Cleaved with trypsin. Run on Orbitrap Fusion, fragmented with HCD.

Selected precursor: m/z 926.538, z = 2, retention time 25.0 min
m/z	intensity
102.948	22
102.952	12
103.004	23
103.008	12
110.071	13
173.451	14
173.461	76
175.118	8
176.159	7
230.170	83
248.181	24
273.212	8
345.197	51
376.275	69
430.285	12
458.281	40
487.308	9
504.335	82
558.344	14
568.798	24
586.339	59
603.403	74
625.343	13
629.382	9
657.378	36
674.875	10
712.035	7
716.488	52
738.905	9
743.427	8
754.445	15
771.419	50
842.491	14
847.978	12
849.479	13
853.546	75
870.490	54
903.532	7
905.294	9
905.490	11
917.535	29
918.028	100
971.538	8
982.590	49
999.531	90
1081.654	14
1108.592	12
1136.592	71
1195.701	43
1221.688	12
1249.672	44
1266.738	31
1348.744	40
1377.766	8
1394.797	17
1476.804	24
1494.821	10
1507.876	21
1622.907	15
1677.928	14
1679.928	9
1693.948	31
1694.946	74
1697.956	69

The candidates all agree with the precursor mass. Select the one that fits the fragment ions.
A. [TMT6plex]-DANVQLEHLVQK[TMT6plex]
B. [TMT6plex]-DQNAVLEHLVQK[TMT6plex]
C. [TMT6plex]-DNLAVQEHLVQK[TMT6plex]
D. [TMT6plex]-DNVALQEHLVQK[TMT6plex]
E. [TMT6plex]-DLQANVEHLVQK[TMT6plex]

Answer: E
In terms of matched b and y ions, the counts are 19 for A, 19 for B, 19 for C, 19 for D and 27 for E.

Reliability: very strong, 99%
Explained peaks: 918.028 [parent-NH3++], 999.531 [b7], 230.170 [whole tag], 504.335 [y2], 853.546 [y5], 603.403 [y3], 1136.592 [b8], 376.275 [y1], 586.339 [b3], 870.490 [b6], 716.488 [y4], 345.197 [b1], 771.419 [b5], 982.590 [y6], 1249.672 [b9], 1195.701 [y8], 458.281 [b2], 1348.744 [b10], 657.378 [b4], 1266.738 [y9], 917.535 [parent-H2O++], 568.798 [b8++], 1476.804 [b11], 1507.876 [y11], 1394.797 [y10], 754.445 [y11++], 1081.654 [y7], 842.491 [a6], 558.344 [a3], 110.071 [immonium H], 625.343 [b9++], 430.285 [a2], 1221.688 [a9], 1108.592 [a8], 674.875 [b10++], 487.308 [y2-NH3], 629.382 [a4], 738.905 [b11++], 743.427 [a5], 1377.766 [y10-NH3], 971.538 [a7]